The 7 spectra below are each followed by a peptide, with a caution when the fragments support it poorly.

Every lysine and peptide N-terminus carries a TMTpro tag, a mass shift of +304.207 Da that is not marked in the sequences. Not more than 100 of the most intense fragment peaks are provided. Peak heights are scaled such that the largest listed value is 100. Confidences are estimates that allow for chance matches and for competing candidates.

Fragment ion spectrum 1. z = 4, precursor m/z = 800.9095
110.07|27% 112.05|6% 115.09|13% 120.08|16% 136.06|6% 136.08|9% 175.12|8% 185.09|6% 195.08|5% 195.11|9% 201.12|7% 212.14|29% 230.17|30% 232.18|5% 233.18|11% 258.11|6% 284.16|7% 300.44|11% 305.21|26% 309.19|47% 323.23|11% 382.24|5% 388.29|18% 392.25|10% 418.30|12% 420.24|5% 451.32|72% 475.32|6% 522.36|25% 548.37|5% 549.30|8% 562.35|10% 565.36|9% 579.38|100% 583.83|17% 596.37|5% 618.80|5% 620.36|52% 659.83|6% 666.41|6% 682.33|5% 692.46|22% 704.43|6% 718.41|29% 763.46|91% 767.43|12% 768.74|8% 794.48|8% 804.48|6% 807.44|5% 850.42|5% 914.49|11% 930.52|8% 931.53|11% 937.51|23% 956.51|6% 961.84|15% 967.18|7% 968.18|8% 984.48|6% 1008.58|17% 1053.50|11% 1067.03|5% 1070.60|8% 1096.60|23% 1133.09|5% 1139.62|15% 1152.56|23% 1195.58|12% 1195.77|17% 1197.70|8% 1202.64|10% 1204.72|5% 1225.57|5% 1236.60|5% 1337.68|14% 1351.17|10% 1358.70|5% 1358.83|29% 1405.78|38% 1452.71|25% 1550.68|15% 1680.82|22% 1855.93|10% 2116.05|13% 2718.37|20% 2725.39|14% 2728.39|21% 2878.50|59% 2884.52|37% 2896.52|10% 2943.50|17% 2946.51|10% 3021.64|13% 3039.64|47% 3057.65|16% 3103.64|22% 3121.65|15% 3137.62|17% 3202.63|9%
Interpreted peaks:
* 120.08 = imm. F
* 136.08 = imm. Y
* 305.21 = whole tag
* 382.24 = y4++
* 392.25 = b1
* 451.32 = y1
* 565.36 = y2
* 620.36 = b3
* 666.41 = y3
* 763.46 = y4
* 767.43 = b4
* 794.48 = int. YKPT
* 914.49 = b5
* 1070.60 = b6
* 1139.62 = b7-H3PO4
* 1195.77 = y5
* 1358.83 = y6
* 1550.68 = b10-CH4SO
Rank 1: SLDFFRS[Phospho]M[Oxidation]DDIDYKPTNK
Est. probability: 0.98
Intensity explained: 25%

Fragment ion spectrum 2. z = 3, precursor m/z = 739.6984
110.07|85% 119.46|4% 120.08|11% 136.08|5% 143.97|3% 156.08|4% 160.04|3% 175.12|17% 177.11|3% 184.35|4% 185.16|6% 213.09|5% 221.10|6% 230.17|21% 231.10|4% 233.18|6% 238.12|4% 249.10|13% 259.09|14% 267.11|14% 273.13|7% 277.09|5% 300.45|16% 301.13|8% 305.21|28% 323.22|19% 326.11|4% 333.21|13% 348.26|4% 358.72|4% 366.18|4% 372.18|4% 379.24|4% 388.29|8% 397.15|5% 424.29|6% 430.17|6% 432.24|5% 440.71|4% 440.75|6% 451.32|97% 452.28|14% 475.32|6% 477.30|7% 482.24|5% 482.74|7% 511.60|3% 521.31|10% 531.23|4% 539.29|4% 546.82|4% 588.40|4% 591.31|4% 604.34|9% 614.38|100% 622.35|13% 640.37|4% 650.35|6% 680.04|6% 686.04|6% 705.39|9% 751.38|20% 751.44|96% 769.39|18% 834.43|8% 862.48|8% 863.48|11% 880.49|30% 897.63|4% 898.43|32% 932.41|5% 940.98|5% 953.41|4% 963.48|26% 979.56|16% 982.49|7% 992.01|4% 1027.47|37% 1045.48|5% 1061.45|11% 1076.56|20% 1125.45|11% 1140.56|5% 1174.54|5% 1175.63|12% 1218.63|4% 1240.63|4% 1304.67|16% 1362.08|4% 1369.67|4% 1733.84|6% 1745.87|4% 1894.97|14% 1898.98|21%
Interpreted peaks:
* 110.07 = imm. H
* 120.08 = imm. F
* 136.08 = imm. Y
* 231.10 = int. EE-CO
* 249.10 = int. EH-H2O
* 259.09 = int. EE
* 267.11 = int. EH
* 273.13 = int. HY-CO
* 277.09 = int. M[Oxidation]E
* 301.13 = int. HY
* 305.21 = whole tag
* 366.18 = int. VEH
* 372.18 = int. EEL
* 424.29 = a1
* 430.17 = int. EHY
* 440.75 = y4++
* 451.32 = y1
* 452.28 = b1
* 521.31 = b2-H3PO4
* 546.82 = y6++
* 614.38 = y2
* 622.35 = b3-H3PO4
* 751.44 = y3
* 769.39 = b4-H3PO4
* 862.48 = y4-H2O
* 880.49 = y4
* 898.43 = b5-H3PO4
* 932.41 = b5-CH4SO
* 979.56 = y5
* 1027.47 = b6-H3PO4
* 1061.45 = b6-CH4SO
* 1125.45 = b6
* 1140.56 = b7-H3PO4
* 1174.54 = b7-CH4SO
Rank 1: FS[Phospho]TM[Oxidation]EELVEHYK
Est. probability: 0.60
Could also be: FST[Phospho]M[Oxidation]EELVEHYK (confidence 0.40)

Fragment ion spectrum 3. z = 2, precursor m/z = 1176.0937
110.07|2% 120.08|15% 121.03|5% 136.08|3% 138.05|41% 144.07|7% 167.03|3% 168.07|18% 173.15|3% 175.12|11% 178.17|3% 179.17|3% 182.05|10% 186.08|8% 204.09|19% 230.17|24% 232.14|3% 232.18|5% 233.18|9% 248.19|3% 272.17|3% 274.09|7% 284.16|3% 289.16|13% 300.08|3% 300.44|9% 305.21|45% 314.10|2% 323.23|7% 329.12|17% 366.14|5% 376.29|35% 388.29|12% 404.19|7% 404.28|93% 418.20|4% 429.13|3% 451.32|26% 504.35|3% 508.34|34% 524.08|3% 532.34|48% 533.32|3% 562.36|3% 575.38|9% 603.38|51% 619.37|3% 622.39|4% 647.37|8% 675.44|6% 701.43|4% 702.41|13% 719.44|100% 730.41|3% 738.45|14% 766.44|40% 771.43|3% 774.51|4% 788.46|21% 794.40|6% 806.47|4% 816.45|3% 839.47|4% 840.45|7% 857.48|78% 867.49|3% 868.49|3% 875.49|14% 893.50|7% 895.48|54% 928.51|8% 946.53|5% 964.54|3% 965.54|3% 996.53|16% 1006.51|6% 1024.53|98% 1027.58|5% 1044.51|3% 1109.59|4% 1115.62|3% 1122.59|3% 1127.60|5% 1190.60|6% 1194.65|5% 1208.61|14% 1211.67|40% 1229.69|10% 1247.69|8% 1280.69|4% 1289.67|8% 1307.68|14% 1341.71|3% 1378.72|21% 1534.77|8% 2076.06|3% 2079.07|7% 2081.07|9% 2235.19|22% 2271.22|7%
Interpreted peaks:
* 136.08 = imm. Y
* 284.16 = int. PSV
* 305.21 = whole tag
* 376.29 = a1
* 404.28 = b1
* 451.32 = y1
* 504.35 = a2
* 508.34 = y2
* 532.34 = b2
* 575.38 = a3
* 603.38 = b3
* 622.39 = y3
* 701.43 = y4-H2O
* 702.41 = y4-NH3
* 719.44 = y4
* 738.45 = a4
* 766.44 = b4
* 788.46 = y5-H3PO4
* 867.49 = a5
* 875.49 = y6-H3PO4
* 895.48 = b5
* 946.53 = y7-H3PO4
* 996.53 = a6
* 1006.51 = b6-H2O
* 1024.53 = b6
* 1044.51 = y7
* 1190.60 = b8-H2O
* 1208.61 = b8
* 1229.69 = y10-H3PO4
* 1289.67 = b9-H2O
* 1307.68 = b9
* 1378.72 = b10
* 1534.77 = b12-H3PO4
Rank 1: VQAYEEPSVASS[Phospho]PNGK
Est. probability: 0.70
Could also be: VQAYEEPSVAS[Phospho]SPNGK (confidence 0.25)

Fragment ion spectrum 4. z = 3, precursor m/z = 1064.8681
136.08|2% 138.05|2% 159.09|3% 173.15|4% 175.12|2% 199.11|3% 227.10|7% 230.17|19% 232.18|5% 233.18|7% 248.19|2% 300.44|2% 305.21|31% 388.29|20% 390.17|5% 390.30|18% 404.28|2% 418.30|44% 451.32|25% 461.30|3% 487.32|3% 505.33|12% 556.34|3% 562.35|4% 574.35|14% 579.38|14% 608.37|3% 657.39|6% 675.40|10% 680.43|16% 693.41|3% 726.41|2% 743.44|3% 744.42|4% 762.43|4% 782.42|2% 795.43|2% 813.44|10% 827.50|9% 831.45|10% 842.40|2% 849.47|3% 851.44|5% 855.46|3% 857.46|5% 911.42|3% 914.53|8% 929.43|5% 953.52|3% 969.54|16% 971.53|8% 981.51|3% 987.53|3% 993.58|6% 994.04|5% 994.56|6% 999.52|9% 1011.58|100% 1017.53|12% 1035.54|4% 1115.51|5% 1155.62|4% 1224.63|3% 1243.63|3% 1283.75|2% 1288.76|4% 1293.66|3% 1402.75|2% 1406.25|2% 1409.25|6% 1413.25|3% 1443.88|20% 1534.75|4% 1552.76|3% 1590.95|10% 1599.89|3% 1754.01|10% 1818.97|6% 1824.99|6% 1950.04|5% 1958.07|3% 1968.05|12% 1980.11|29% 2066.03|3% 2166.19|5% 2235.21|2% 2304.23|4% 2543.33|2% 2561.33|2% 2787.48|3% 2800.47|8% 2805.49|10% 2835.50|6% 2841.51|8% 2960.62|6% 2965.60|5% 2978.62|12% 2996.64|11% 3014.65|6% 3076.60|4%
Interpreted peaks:
* 136.08 = imm. Y
* 159.09 = imm. W
* 199.11 = int. PE-CO
* 227.10 = int. PE
* 305.21 = whole tag
* 390.17 = int. PEY
* 390.30 = a1
* 418.30 = b1
* 451.32 = y1
* 487.32 = b2-H2O
* 505.33 = b2
* 562.35 = y2-NH3
* 574.35 = b3-H2O
* 579.38 = y2
* 675.40 = b4-H2O
* 680.43 = y3
* 693.41 = b4
* 743.44 = int. YFK
* 762.43 = b5-H3PO4
* 827.50 = y4
* 842.40 = b5-H2O
* 914.53 = y5
* 929.43 = b6-H3PO4
* 969.54 = int. PEYFK
* 993.58 = y6-H2O
* 994.56 = y6-NH3
* 1011.58 = y6
* 1115.51 = b7-H3PO4
* 1443.88 = y7
* 1590.95 = y8
* 1754.01 = y9
* 1980.11 = y11
* 2166.19 = y12
* 2235.21 = y13-H3PO4
Rank 1: ISSTS[Phospho]S[Phospho]WPEYFKPSFTQK
Est. probability: 0.80
Could also be: ISS[Phospho]TSS[Phospho]WPEYFKPSFTQK (confidence 0.15)

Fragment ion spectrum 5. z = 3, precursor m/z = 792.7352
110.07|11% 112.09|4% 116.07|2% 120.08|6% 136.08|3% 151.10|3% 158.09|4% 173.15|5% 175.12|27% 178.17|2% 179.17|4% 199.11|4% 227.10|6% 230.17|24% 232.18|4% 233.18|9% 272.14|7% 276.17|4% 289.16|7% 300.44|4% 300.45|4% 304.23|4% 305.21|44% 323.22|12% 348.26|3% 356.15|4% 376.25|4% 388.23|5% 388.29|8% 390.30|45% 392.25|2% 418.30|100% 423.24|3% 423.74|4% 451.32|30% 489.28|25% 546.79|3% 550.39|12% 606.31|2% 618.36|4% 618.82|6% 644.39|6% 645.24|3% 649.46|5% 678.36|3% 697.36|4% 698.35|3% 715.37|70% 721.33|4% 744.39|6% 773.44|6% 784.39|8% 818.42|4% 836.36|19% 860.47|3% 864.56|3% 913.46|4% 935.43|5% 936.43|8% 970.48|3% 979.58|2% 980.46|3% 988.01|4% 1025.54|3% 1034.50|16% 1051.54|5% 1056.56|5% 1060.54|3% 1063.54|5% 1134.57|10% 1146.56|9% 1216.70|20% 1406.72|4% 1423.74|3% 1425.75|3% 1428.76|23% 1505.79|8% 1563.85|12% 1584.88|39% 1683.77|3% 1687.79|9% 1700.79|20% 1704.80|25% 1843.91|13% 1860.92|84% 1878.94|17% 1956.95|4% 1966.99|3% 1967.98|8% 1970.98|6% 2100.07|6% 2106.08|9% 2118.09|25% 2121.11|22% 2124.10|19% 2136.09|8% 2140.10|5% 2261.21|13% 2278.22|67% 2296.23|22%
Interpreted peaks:
* 112.09 = imm. R-NH3
* 158.09 = y1-NH3
* 175.12 = y1
* 272.14 = y2-NH3
* 289.16 = y2
* 305.21 = whole tag
* 356.15 = int. PEE
* 388.23 = y3
* 390.30 = a1
* 418.30 = b1
* 489.28 = y4
* 644.39 = b3
* 645.24 = int. PEESSD
* 697.36 = y6-H2O
* 698.35 = y6-NH3
* 715.37 = y6
* 773.44 = b4
* 784.39 = y7-H3PO4
* 860.47 = b5
* 1216.70 = y8-H3PO4
* 1505.79 = y11-H3PO4
* 1563.85 = b9-H3PO4
* 1860.92 = y14-H3PO4
Rank 1: IPEESSDKS[Phospho]PETVNR
Est. probability: 0.99
Intensity explained: 42%

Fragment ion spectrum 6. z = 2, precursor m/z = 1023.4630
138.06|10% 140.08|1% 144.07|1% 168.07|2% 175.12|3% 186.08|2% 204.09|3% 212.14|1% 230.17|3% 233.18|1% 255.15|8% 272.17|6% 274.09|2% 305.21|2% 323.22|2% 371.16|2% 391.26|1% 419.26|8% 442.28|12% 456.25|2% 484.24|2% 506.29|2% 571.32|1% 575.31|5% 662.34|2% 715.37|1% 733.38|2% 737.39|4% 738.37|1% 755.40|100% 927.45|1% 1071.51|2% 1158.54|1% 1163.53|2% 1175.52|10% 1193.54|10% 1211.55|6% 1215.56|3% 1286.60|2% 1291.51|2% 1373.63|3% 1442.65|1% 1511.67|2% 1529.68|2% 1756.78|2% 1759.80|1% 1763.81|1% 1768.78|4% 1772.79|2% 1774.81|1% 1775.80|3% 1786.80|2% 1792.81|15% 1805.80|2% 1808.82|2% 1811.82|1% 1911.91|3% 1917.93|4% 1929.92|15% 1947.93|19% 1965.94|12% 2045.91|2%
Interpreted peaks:
* 175.12 = y1
* 255.15 = y2-NH3
* 272.17 = y2
* 305.21 = whole tag
* 371.16 = int. PSEG
* 391.26 = a1
* 419.26 = b1
* 442.28 = y4
* 484.24 = int. PSEGL
* 506.29 = b2
* 571.32 = y5
* 575.31 = b3-H3PO4
* 662.34 = b4-H3PO4
* 733.38 = b5-H3PO4
* 737.39 = y7-H2O
* 738.37 = y7-NH3
* 755.40 = y7
* 927.45 = y9
* 1071.51 = y11
* 1158.54 = y12
* 1193.54 = b11-H3PO4
* 1215.56 = y13
* 1286.60 = y14
* 1291.51 = b11
* 1373.63 = y15
* 1442.65 = y16-H3PO4
* 1529.68 = y17-H3PO4
* 2045.91 = p
Rank 1: NSS[Phospho]SAGSGSGDPSEGLPR
Est. probability: 0.95
Intensity explained: 58%

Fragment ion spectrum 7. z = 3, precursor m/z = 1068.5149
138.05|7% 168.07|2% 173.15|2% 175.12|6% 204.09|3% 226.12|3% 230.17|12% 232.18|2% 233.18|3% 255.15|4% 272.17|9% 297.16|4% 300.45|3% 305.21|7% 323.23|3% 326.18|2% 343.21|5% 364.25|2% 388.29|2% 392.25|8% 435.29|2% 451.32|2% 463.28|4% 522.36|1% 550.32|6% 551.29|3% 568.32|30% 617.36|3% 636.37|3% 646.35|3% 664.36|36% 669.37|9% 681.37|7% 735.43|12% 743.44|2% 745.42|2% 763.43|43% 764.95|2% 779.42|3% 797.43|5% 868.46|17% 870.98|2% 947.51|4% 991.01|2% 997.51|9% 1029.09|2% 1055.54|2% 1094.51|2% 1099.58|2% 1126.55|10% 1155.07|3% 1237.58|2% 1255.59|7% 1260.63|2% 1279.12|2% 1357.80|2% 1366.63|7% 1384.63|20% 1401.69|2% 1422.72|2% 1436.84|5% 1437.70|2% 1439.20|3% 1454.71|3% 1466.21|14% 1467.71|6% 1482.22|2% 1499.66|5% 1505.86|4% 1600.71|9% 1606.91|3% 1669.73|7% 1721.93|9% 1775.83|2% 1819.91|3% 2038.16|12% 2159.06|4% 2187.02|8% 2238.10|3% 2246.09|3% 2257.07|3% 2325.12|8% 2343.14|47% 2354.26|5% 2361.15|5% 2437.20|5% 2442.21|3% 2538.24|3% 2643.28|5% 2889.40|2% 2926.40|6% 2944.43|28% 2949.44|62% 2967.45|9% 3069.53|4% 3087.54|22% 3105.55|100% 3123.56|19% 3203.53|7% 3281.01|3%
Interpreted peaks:
* 175.12 = y1
* 226.12 = int. PQ
* 255.15 = y2-NH3
* 272.17 = y2
* 297.16 = int. PQA
* 305.21 = whole tag
* 326.18 = y3-NH3
* 343.21 = y3
* 364.25 = a1
* 392.25 = b1
* 435.29 = a2
* 463.28 = b2
* 550.32 = b3
* 551.29 = y5-NH3
* 568.32 = y5
* 636.37 = a4
* 646.35 = b4-H2O
* 664.36 = b4
* 669.37 = y6
* 735.43 = a5
* 745.42 = b5-H2O
* 763.43 = b5
* 779.42 = y7-H2O
* 797.43 = y7
* 868.46 = y8
* 947.51 = b7
* 997.51 = y9
* 1126.55 = y10
* 1155.07 = b17-H3PO4++
* 1237.58 = y11-H2O
* 1255.59 = y11
* 1366.63 = y12-H2O
* 1384.63 = y12
* 1436.84 = b9
* 1499.66 = y13
* 1505.86 = b10-H3PO4
* 1600.71 = y14
* 1606.91 = b11-H3PO4
* 1669.73 = y15-H3PO4
* 1721.93 = b12-H3PO4
* 1819.91 = b12
* 2159.06 = y17-H3PO4
* 2238.10 = b16-H3PO4
* 2246.09 = y18-H3PO4
* 2343.14 = y19-H3PO4
* 2437.20 = b18-H3PO4
* 2442.21 = y20-H3PO4
* 2538.24 = b19-H3PO4
* 2643.28 = y22-H3PO4
* 3203.53 = p
Rank 1: SASNVPSGKS[Phospho]TDEEEEAQTPQAPR
Est. probability: 0.98
Intensity explained: 51%

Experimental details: Biological source: Homo sapiens. The study looks for molecular signatures of myocardial recovery after left ventricular assist device (LVAD) support in heart failure. Paired pre- and post-LVAD left ventricular samples from responders and non-responders, plus non-failing control hearts, were profiled by TMTpro quantitative proteomics and phosphoproteomics. Digested with trypsin. The mass spectrometer used for acquisition was Q Exactive HF-X. Processing: isotope clusters collapsed and converted to charge 1; other peaks left as measured.